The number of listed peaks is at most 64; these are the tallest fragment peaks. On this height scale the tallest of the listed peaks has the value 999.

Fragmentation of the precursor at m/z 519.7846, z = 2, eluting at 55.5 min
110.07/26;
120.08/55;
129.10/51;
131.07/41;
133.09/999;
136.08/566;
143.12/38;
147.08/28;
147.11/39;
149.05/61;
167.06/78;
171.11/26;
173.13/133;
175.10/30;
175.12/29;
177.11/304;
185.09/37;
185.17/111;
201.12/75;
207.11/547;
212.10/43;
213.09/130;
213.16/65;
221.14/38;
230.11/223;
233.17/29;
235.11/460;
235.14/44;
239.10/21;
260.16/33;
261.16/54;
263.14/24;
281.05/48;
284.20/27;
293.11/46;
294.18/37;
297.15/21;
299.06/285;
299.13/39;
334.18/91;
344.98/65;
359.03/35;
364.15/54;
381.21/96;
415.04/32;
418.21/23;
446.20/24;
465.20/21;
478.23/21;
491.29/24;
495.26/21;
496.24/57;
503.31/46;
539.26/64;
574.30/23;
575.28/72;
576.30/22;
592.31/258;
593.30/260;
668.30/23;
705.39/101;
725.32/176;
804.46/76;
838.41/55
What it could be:
- AYVLPNSFK (0.99)
Modifications: none; Molecular formula: C50H75N11O13; Monoisotopic mass: 1037.5546 Da; Precursor mass error: +0.1 ppm; Explained intensity: 39%; Backbone bonds with an ion: 7 of 8; Measured neutral mass: 1037.555 Da; Residues whose order the peaks leave open: A1-Y2
Ions assigned: imm F at 120.08, y1-H2O at 129.10, imm Y at 136.08, y1 at 147.11, a2 at 207.11, b2 at 235.11, y2 at 294.18, internal-PNS at 299.13, b3 at 334.18, y3 at 381.21, internal-PNSF at 446.20, y4-NH3 at 478.23, y4 at 495.26, y5-H2O at 574.30, y5-NH3 at 575.28, y5 at 592.31, y6 at 705.39, y7 at 804.46

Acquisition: The digest was prepared with trypsin. Tandem mass spectra were obtained on Q Exactive HF by means of HCD fragmentation.